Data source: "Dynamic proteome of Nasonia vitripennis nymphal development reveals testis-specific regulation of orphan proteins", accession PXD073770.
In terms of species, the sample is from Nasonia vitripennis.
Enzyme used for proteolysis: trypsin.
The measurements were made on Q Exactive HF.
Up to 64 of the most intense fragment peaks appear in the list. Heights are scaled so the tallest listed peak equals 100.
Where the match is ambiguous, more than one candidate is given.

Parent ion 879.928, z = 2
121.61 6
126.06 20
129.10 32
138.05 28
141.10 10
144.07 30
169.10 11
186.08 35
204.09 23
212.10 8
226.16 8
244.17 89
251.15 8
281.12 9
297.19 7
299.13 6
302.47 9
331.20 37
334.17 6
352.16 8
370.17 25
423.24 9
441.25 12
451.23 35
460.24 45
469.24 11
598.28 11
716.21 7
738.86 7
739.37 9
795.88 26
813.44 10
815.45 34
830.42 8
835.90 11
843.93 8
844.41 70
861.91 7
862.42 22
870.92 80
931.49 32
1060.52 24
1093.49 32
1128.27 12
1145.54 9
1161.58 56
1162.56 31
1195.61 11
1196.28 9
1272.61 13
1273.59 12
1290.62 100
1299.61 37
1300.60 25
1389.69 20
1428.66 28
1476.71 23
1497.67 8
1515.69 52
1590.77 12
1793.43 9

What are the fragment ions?
y11 (1290.62), y2 (244.17), parent-H2O++ (870.92), y15++ (844.41), y10 (1161.58), b14 (1515.69), y4 (460.24), y3 (331.20), b12 (1299.61), b5-H2O (451.23), y8 (931.49), y1-H2O (129.10), b13 (1428.66), y14++ (795.88), b4 (370.17), y9 (1060.52), y13 (1476.71), y12 (1389.69), y11-H2O (1272.61), a5 (441.25), y11-NH3 (1273.59), y14 (1590.77), b5 (469.24), b6 (598.28), y15-NH3++ (835.90), b2 (169.10), a2 (141.10), y13++ iso1 (739.37), int. PNS-H2O (281.12), y2-H2O (226.16), int. PN (212.10), b14-H2O (1497.67), b4-H2O (352.16), y13++ (738.86), int. PNS (299.13)

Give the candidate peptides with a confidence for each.
APNSVETETVRDESPK - secure

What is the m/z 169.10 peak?
The peak at m/z 169.10 is assigned to b2, which represents the first 2 residues (AP), charge 1+.

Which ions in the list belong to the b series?
b2, b4, b5, b6, b12, b13 and b14.